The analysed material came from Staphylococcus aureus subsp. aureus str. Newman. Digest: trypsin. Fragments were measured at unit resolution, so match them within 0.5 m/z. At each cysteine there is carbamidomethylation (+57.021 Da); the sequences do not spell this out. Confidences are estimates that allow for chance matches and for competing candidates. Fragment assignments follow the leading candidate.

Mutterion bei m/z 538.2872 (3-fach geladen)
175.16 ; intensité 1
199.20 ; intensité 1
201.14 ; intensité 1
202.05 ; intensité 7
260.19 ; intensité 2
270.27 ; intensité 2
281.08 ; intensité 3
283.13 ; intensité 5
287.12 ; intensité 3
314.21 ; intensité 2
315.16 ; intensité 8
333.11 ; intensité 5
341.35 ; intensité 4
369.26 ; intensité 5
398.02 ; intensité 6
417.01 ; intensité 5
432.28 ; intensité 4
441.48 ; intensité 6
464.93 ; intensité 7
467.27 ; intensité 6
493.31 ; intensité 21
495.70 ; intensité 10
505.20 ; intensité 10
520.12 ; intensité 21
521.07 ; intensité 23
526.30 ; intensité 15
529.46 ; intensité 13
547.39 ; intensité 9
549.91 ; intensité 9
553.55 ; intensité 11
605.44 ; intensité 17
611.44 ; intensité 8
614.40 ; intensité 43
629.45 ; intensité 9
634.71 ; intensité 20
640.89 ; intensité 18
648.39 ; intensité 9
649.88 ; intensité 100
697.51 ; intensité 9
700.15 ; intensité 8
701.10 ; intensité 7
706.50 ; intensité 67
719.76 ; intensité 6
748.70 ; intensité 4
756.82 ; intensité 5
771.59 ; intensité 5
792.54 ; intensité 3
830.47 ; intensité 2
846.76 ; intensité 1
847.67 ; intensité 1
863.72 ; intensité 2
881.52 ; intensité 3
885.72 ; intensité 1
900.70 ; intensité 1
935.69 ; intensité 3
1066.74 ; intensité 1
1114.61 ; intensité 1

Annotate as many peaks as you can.
175.16 (y1) | 202.05 (b2) | 287.12 (a3) | 333.11 (y3) | 369.26 (b4-NH3) | 464.93 (y8++) | 493.31 (y9++) | 547.39 (y5) | 549.91 (y10++) | 605.44 (y11-H2O++) | 611.44 (b6-NH3) | 614.40 (y11++) | 640.89 (b12++ or y12-H2O++) | 649.88 (y12++) | 697.51 (y13-H2O++) | 706.50 (y13++) | 719.76 (b14++) | 935.69 (b9)

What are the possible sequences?
SNLAELGHIMTLASR, 99%

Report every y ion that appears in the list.
y1, y3, y5, y8, y9, y10, y11, y12 and y13.

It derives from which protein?
Diacylglycerol kinase (dagK, A6QIC6), residues 227 to 241.

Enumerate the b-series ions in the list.
b2, b9 and b14.